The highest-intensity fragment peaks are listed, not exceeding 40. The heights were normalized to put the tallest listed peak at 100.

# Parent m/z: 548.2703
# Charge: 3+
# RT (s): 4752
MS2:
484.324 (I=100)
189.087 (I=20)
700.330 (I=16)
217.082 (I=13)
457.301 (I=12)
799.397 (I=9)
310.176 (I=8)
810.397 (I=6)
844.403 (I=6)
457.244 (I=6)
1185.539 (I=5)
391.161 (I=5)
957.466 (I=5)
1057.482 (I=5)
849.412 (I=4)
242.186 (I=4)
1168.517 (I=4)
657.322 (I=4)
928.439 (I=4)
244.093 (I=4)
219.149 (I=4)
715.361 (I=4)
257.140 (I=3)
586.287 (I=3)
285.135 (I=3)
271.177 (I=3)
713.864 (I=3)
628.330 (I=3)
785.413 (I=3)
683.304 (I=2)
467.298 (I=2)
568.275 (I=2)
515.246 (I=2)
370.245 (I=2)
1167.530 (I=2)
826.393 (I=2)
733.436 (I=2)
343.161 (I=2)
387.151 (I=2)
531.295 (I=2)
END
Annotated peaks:
ion	m/z
y2	310.18
y3	457.24
y4	586.29
y5	700.33
y6	799.40
y7	928.44
y8	1057.48
y9	1185.54
y10++	657.32
y11++	713.86
b2	217.08
b6	715.36
b7	844.40
y4-H2O	568.28
y4-NH3++	285.14
y5-NH3	683.30
y9-H2O	1167.53
y9-NH3	1168.52
b7-H2O	826.39
a2	189.09
int LK	242.19
int NE	244.09
int EVN	343.16
int LKQ	370.25
int QEE	387.15
int NEF	391.16
int KQEE	515.25
Top candidate: SELKQEEVNEFYK (high)
Formula: C73H111N17O26 | Mass error: +0.3 ppm | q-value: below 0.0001 | Source protein: Chaperone protein HtpG (htpG, Q8KE61) | Residues: 235-247 | Measured neutral mass: 1641.789 Da | Order not shown by the fragments: S1-E2, Y12-K13

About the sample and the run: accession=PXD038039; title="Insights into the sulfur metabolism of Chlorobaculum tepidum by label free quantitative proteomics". Taxonomy: Chlorobaculum tepidum TLS. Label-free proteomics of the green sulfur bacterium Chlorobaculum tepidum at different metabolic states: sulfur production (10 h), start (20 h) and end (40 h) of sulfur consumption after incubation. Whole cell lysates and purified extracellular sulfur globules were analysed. Conditions of this sample: material: whole cell lysate; time: 40 hours post incubation. The sample was digested using trypsin. Fragmentation method: HCD.